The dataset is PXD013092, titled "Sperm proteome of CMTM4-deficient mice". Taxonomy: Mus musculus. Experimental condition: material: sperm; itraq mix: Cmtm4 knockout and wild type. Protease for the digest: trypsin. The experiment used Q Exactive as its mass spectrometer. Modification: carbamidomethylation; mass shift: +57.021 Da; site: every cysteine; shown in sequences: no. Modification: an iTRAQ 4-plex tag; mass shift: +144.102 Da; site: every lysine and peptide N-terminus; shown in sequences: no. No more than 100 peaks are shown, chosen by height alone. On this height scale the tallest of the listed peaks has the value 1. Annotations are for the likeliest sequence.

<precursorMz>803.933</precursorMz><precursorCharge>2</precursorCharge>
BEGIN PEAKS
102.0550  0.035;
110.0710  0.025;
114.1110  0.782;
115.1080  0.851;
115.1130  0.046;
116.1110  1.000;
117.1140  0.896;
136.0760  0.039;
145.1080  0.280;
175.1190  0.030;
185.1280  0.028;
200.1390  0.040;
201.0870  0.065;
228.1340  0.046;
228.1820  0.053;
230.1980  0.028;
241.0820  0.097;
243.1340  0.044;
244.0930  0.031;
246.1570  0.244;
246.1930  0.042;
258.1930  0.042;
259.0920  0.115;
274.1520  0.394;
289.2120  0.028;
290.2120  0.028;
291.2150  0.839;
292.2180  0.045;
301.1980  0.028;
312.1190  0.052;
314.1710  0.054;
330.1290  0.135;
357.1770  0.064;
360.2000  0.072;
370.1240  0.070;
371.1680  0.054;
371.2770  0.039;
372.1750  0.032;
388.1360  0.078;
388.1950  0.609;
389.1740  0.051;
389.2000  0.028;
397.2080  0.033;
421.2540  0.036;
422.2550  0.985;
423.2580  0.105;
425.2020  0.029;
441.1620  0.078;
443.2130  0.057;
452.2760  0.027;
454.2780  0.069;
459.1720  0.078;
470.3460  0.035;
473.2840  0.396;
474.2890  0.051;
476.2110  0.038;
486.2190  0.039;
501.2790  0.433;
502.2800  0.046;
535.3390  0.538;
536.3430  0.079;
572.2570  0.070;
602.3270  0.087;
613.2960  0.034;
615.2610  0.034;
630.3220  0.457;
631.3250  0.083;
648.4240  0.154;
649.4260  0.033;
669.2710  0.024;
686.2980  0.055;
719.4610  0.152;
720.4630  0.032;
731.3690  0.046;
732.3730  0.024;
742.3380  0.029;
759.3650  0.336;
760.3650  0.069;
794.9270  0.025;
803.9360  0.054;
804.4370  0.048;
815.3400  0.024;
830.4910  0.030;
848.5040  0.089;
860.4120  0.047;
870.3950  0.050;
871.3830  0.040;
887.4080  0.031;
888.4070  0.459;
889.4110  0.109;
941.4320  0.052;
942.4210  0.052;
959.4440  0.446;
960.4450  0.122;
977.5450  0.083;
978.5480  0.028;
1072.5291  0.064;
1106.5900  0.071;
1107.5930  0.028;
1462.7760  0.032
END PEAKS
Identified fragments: 291.2150 (y1 +K), 422.2550 (y2 +M), 535.3390 (y3 +I), 648.4240 (y4 +I), 719.4610 (y5 +A), 848.5040 (y6 +E), 977.5450 (y7 +E), 1106.5900 (y8 +E), 274.1520 (b1 +E), 388.1950 (b2 +N), 501.2790 (b3 +L), 630.3220 (b4 +E), 759.3650 (b5 +E), 888.4070 (b6 +E), 959.4440 (b7 +A), 1072.5291 (b8 +I), 830.4910 (y6-H2O), 371.1680 (b2-NH3), 613.2960 (b4-NH3), 742.3380 (b5-NH3), 870.3950 (b6-H2O), 871.3830 (b6-NH3), 941.4320 (b7-H2O), 942.4210 (b7-NH3), 246.1570 (a1), 360.2000 (a2), 473.2840 (a3), 602.3270 (a4), 731.3690 (a5), 860.4120 (a6), 794.9270 (prec-H2O++), 803.9360 (prec++), 185.1280 (int. AI), 200.1390 (int. NL-CO), 201.0870 (int. EA), 228.1340 (int. NL), 241.0820 (int. EE-H2O), 243.1340 (int. LE), 259.0920 (int. EE), 312.1190 (int. EEA-H2O), 314.1710 (int. EAI), 330.1290 (int. EEA), 357.1770 (int. NLE), 370.1240 (int. EEE-H2O), 372.1750 (int. LEE), 388.1360 (int. EEE), 443.2130 (int. EEAI), 459.1720 (int. EEEA), 486.2190 (int. NLEE), 102.0550 (immonium E), 145.1080 (whole tag), 114.1110 (tag reporter), 115.1080 (tag reporter), 115.1130 (tag reporter), 116.1110 (tag reporter), 117.1140 (tag reporter), 292.2180 (y1 isotope), 389.2000 (b2 isotope), 423.2580 (y2 isotope), 474.2890 (a3 isotope), 502.2800 (b3 isotope), 536.3430 (y3 isotope), 631.3250 (b4 isotope), 649.4260 (y4 isotope), 720.4630 (y5 isotope), 732.3730 (a5 isotope), 760.3650 (b5 isotope), 804.4370 (prec++ isotope), 889.4110 (b6 isotope), 960.4450 (b7 isotope), 978.5480 (y7 isotope), 1107.5930 (y8 isotope)
Ranked matches:
  ENLEEEAIIMK | high, 99%
PTMs: only the fixed ones
Calculated mass: 1605.8527 Da
Explained intensity: 93%
Bond coverage: 10 of 10
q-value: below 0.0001
Protein: NADH dehydrogenase [ubiquinone] 1 alpha subcomplex subunit 13 (Ndufa13, Q9ERS2)
Measured neutral mass: 1605.851 Da
Order not shown by the fragments: none